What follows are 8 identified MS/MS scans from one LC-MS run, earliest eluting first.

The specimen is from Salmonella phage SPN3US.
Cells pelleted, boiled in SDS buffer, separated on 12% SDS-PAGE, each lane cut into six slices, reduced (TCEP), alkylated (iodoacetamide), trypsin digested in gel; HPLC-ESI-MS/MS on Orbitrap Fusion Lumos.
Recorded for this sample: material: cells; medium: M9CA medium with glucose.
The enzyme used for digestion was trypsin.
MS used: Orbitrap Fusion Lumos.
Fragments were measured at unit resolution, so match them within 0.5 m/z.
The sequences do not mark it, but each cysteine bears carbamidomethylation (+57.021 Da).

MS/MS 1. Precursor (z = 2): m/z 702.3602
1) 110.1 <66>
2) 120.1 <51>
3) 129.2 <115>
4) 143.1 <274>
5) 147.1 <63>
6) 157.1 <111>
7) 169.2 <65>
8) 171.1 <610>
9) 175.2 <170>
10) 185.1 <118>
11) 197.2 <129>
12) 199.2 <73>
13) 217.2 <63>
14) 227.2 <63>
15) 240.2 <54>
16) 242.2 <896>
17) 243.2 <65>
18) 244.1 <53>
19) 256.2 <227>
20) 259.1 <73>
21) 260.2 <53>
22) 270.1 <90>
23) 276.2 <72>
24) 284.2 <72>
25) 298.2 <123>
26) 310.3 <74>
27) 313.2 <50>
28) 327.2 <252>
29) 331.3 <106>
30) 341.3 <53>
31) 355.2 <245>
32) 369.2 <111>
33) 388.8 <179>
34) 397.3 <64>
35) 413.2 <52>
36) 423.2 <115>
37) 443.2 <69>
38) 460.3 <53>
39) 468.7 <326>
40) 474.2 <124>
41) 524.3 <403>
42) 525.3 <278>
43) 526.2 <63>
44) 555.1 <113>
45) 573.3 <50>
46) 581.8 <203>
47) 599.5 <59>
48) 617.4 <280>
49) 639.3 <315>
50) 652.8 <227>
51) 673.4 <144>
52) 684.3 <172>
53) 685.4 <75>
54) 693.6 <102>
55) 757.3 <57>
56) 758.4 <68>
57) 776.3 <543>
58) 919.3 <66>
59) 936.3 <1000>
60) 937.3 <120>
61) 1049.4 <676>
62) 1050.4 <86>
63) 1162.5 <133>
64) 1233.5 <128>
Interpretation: VAALLCHDTFTR (confidence 99%)
Bond coverage: 11 of 11
Fragment assignments: 110.1 Imm-H; 120.1 Imm-F; 143.1 a2; 157.1 y1-H2O; 171.1 b2; 175.2 y1; 242.2 b3; 259.1 y2-NH3; 276.2 y2; 327.2 a4; 355.2 b4; 388.8 y6 2+; 423.2 y3; 468.7 y7 2+; 524.3 y4; 581.8 y9 2+; 617.4 y10 2+; 639.3 y5; 652.8 y11 2+; 693.6 precursor-H2O 2+; 758.4 y6-H2O; 776.3 y6; 919.3 y7-NH3; 936.3 y7; 937.3 y7 iso1; 1049.4 y8; 1050.4 y8 iso1; 1162.5 y9; 1233.5 y10

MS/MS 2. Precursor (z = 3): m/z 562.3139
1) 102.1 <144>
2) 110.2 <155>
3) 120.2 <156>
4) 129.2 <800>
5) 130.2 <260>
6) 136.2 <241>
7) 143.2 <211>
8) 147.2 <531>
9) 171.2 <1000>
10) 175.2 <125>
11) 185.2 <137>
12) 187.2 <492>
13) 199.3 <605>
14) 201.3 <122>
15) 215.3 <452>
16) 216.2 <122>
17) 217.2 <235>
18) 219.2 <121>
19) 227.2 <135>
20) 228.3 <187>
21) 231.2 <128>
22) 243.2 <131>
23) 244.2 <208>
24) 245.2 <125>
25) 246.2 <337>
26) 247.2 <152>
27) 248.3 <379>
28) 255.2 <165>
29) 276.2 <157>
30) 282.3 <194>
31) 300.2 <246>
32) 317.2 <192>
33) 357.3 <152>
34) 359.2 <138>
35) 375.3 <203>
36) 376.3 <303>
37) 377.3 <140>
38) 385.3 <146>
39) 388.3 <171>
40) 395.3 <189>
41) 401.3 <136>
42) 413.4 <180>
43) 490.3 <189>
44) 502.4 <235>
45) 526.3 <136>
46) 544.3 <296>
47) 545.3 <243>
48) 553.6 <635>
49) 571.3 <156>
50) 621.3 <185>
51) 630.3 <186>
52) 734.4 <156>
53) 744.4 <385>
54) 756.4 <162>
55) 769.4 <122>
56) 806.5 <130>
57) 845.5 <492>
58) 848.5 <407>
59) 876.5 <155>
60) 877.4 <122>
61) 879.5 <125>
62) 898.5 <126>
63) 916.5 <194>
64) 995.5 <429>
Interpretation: VVTIINEATNQNAAVK (confidence 99%)
Bond coverage: 13 of 15
Fragment assignments: 129.2 y1-H2O; 147.2 y1; 171.2 a2; 199.3 b2; 246.2 y2; 282.3 b3-H2O; 300.2 b3; 317.2 y3; 385.3 a4 or b7 2+; 388.3 y4; 395.3 b4-H2O; 413.4 b4; 502.4 y5; 526.3 b5; 630.3 y6; 744.4 y7; 769.4 b7; 845.5 y8; 916.5 y9

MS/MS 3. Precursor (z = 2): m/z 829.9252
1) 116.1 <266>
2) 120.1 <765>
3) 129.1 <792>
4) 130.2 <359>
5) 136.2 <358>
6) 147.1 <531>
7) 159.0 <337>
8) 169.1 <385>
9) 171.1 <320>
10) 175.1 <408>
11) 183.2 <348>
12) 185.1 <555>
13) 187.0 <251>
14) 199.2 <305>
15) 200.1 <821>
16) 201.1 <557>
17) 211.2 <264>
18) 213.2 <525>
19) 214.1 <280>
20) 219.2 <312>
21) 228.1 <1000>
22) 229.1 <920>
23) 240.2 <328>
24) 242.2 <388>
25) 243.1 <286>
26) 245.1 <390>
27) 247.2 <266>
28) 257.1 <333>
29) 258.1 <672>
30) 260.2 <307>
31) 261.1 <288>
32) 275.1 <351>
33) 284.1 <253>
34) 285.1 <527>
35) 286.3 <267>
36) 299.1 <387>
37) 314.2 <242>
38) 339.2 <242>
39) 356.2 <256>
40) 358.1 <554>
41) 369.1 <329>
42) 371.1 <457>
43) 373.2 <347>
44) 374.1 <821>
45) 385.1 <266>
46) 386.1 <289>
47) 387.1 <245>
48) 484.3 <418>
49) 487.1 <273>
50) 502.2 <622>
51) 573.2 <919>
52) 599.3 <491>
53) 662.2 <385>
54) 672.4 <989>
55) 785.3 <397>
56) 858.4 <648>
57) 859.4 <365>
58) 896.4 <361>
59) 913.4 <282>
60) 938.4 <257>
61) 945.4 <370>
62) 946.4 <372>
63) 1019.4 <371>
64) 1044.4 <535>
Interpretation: IDEEQMQIVAQVQK (confidence 99%)
Bond coverage: 11 of 13 | Protein match: Uncharacterized protein (SPN3US_0201, G5DEU4) | Organism: Salmonella phage
Fragment assignments: 147.1 y1; 257.1 y2-H2O; 275.1 y2; 356.2 y3-H2O; 358.1 b3; 374.1 y3; 487.1 b4; 502.2 y4; 573.2 y5; 672.4 y6; 785.3 y7; 913.4 y8; 1044.4 y9

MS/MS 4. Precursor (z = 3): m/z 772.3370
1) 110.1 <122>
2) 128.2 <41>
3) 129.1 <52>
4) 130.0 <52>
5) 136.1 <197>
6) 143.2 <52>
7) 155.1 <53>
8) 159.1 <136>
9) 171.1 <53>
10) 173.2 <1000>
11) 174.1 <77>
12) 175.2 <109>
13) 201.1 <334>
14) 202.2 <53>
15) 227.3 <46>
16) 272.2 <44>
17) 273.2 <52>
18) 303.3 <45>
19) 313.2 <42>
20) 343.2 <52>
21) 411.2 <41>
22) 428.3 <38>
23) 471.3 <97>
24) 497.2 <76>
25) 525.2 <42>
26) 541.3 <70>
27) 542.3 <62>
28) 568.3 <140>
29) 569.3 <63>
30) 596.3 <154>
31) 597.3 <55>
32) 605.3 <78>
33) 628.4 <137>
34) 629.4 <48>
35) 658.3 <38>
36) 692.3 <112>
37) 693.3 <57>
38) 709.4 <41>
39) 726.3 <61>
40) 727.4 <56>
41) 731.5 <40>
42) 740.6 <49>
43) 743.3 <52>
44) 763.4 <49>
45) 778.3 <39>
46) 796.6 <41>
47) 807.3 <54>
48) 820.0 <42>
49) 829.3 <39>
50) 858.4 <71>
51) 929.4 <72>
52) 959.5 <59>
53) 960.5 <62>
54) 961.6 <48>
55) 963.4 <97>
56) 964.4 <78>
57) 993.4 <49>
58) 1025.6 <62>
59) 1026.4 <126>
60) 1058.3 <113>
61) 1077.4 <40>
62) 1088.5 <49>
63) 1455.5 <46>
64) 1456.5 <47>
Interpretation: TVANSWHPENWGEDSPWM[Oxidation]R (confidence 99%)
Bond coverage: 8 of 18
Fragment assignments: 110.1 Imm-H; 159.1 Imm-W; 173.2 a2; 175.2 y1; 201.1 b2; 272.2 b3; 303.3 y4 2+; 497.2 y8 2+; 605.3 y4; 692.3 y5; 693.3 y5 iso1; 778.3 b7-H2O; 796.6 b7; 807.3 y6; 993.4 y8; 1058.3 y17 2+

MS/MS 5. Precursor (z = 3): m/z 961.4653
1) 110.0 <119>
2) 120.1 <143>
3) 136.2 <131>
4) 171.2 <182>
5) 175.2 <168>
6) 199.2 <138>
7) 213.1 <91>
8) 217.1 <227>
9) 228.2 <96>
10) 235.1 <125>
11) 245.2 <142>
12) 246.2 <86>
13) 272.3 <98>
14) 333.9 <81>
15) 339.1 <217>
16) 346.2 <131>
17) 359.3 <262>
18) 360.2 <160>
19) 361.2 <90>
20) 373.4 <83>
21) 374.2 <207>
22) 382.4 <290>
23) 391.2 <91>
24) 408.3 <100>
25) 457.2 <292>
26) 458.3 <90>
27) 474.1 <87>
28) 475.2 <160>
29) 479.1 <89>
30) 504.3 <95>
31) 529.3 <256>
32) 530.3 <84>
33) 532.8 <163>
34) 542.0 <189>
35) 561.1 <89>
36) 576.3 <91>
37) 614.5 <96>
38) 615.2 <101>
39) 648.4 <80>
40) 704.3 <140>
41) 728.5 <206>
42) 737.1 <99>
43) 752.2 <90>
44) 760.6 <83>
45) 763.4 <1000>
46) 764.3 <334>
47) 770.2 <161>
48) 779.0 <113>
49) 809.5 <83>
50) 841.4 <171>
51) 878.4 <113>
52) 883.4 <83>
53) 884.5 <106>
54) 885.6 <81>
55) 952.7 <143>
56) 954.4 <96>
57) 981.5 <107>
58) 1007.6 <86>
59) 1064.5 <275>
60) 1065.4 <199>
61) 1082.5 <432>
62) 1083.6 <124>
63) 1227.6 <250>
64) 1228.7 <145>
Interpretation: TPFTEQHLQPFETVYGEDPHGLSPR (confidence 98%)
Bond coverage: 17 of 24
Fragment assignments: 110.0 Imm-H; 120.1 Imm-F; 136.2 Imm-Y; 175.2 y1; 199.2 b2; 272.3 y2; 333.9 y6 2+; 346.2 b3; 359.3 y3; 382.4 y7 2+; 504.3 y9 2+; 529.3 y5; 530.3 y5 iso1; 532.8 y10 2+ or b9-H2O 2+; 542.0 b9 2+; 576.3 b5; 614.5 y11 2+; 648.4 y6-H2O; 704.3 b6; 728.5 b12 2+; 763.4 y7; 764.3 y7 iso1; 779.0 y14 2+ or b13 2+; 841.4 b7; 878.4 y8; 1007.6 y9; 1064.5 y10; 1065.4 y10 iso1; 1082.5 b9; 1083.6 b9 iso1; 1227.6 y11; 1228.7 y11 iso1

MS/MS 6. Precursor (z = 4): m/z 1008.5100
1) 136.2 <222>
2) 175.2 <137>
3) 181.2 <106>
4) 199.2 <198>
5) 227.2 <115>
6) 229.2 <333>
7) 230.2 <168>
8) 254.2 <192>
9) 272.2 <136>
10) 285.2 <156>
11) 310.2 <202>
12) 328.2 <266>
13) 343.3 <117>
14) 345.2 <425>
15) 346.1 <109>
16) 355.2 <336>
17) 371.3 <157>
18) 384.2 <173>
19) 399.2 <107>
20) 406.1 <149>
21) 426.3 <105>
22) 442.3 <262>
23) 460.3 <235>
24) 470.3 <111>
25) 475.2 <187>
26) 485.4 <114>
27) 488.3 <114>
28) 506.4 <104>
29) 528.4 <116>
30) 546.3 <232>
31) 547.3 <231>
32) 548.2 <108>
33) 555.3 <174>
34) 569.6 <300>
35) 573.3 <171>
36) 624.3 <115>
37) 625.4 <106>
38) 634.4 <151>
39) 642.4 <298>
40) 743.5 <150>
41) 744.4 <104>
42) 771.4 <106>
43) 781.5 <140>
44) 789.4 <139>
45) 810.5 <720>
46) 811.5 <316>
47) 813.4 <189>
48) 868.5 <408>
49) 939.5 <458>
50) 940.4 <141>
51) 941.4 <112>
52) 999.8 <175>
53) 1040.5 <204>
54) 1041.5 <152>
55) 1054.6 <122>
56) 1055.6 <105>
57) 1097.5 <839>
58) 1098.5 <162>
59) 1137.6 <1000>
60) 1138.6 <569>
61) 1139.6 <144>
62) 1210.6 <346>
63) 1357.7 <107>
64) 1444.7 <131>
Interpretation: VEVQGDLNNALTQNPEQMNNVAVNSTLPTEPATVAPVR (confidence 90%)
Bond coverage: 9 of 37
Fragment assignments: 175.2 y1; 229.2 b2; 310.2 b3-H2O; 328.2 b3; 371.3 y3; 442.3 y4; 470.3 y9 2+; 569.6 y11 2+; 624.3 y6-H2O; 642.4 y6; 810.5 y8; 811.5 y8 iso1; 939.5 y9; 940.4 y9 iso1; 1040.5 b10 or y10; 1137.6 y11; 1138.6 y11 iso1; 1210.6 y23-H2O 2+

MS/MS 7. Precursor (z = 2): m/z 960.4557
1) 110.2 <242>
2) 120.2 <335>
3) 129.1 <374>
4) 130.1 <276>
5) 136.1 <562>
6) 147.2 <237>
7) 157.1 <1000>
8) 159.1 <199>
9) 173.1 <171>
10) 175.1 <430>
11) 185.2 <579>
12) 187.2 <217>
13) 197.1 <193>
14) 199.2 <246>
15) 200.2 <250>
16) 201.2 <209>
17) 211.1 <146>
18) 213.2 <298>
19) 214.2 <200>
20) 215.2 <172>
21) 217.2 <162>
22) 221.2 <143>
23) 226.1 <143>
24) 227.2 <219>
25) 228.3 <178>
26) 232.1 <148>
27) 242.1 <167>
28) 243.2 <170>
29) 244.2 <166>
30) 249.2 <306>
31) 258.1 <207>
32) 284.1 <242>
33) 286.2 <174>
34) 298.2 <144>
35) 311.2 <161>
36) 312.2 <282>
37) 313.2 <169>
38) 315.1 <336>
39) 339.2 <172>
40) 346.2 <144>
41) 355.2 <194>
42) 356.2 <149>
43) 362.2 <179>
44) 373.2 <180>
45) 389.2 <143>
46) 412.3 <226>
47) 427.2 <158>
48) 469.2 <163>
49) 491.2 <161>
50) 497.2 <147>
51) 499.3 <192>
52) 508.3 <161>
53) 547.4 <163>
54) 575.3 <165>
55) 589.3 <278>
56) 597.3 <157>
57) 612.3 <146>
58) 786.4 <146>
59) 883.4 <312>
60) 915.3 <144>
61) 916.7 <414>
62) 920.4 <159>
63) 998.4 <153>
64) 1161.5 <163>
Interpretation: SPPGCLFYDFFGGNTLK (confidence 99%)
Bond coverage: 10 of 16
Fragment assignments: 120.2 Imm-F; 129.1 y1-H2O; 136.1 Imm-Y; 147.2 y1; 157.1 a2; 185.2 b2; 242.1 y2-H2O; 243.2 y2-NH3; 311.2 a4; 339.2 b4; 499.3 b5; 589.3 y6; 612.3 b6; 883.4 y8; 916.7 y16 2+; 998.4 y9; 1161.5 y10

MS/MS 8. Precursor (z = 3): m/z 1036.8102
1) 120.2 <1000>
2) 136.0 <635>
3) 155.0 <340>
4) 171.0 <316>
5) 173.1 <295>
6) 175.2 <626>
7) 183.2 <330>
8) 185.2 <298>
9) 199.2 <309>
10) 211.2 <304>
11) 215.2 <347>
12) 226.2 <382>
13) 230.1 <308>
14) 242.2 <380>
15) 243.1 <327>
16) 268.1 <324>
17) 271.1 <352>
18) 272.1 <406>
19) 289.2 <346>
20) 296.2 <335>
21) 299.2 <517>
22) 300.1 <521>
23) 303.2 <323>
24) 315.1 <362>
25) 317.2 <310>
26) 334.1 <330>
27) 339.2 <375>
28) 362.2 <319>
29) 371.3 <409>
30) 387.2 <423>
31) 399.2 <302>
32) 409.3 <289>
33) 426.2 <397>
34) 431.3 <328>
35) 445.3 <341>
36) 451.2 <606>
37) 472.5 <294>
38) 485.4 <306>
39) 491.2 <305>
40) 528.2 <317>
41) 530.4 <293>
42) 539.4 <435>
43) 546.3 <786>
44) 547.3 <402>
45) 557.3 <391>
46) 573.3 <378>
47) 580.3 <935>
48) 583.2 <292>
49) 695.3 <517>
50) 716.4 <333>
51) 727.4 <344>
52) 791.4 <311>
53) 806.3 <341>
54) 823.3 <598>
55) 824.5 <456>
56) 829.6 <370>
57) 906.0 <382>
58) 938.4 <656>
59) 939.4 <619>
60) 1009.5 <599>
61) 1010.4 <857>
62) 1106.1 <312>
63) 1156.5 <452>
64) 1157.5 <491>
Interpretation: GGDITLFSPSDVPGLYDAFFADQDEFER (confidence 90%)
Bond coverage: 11 of 27
Fragment assignments: 120.2 Imm-F; 136.0 Imm-Y; 175.2 y1; 230.1 b3; 426.2 b5-H2O; 451.2 y3; 557.3 b6; 580.3 y4; 695.3 y5; 791.4 b8; 823.3 y6; 938.4 y7; 1009.5 y8; 1156.5 y9